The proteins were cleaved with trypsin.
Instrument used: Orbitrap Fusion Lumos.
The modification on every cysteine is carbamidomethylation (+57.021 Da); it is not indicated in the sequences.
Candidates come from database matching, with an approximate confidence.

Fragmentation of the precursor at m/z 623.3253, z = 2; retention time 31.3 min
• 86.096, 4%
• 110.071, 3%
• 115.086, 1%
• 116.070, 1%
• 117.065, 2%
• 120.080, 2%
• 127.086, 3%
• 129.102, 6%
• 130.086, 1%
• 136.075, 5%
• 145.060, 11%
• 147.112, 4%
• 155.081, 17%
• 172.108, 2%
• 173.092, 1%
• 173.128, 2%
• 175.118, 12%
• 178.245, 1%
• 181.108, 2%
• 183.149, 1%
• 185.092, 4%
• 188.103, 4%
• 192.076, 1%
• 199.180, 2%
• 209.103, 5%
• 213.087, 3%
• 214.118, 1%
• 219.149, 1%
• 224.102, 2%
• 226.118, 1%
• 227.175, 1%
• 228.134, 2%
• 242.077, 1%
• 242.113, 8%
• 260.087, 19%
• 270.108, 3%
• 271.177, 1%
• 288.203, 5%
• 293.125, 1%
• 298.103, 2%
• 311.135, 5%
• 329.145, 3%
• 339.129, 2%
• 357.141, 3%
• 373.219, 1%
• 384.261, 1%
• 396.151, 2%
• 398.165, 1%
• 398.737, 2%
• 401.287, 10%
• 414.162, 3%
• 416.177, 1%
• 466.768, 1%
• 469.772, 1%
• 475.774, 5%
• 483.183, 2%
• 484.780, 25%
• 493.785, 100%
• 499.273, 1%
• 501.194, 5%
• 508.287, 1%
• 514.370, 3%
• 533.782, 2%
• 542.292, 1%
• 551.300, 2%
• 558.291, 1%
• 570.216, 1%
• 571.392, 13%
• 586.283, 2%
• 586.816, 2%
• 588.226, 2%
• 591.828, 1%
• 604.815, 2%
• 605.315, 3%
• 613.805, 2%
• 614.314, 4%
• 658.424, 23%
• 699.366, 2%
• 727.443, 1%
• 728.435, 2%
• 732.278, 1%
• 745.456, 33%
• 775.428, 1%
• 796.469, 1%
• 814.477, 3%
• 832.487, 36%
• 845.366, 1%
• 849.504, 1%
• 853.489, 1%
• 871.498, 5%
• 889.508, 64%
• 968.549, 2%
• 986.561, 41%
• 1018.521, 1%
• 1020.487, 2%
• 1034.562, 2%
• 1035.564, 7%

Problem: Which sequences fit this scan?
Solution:
1) SGDPGSSSGILIR	99%

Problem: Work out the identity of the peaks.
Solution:
| m/z | ion |
|---|---|
| 86.10 | imm. L/I |
| 117.07 | a2 |
| 127.09 | PG-CO internal |
| 145.06 | b2 |
| 155.08 | PG internal |
| 175.12 | y1 |
| 185.09 | DP-CO internal |
| 199.18 | IL-CO internal |
| 213.09 | DP internal |
| 224.10 | PGS-H2O internal |
| 227.18 | IL internal |
| 242.08 | b3-H2O |
| 242.11 | PGS internal |
| 260.09 | b3 |
| 270.11 | GDP internal |
| 271.18 | y2-NH3 |
| 288.20 | y2 |
| 329.15 | a4 |
| 339.13 | b4-H2O |
| 357.14 | b4 |
| 384.26 | y3-NH3 |
| 396.15 | b5-H2O |
| 401.29 | y3 |
| 414.16 | b5 |
| 416.18 | PGSSS internal |
| 483.18 | b6-H2O |
| 484.78 | y10-H2O++ |
| 493.79 | y10++ |
| 501.19 | b6 |
| 514.37 | y4 |
| 542.29 | y11-H2O++ |
| 551.30 | y11++ |
| 570.22 | b7-H2O |
| 571.39 | y5 |
| 588.23 | b7 |
| 614.31 | prec-H2O++ |
| 658.42 | y6 |
| 727.44 | y7-H2O |
| 728.44 | y7-NH3 |
| 732.28 | b9 |
| 745.46 | y7 |
| 814.48 | y8-H2O |
| 832.49 | y8 |
| 845.37 | b10 |
| 871.50 | y9-H2O |
| 889.51 | y9 |
| 968.55 | y10-H2O |
| 986.56 | y10 |

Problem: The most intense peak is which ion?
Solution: You are looking at y10++ at m/z 493.785, which corresponds to the last 10 residues (PGSSSGILIR), charge 2+.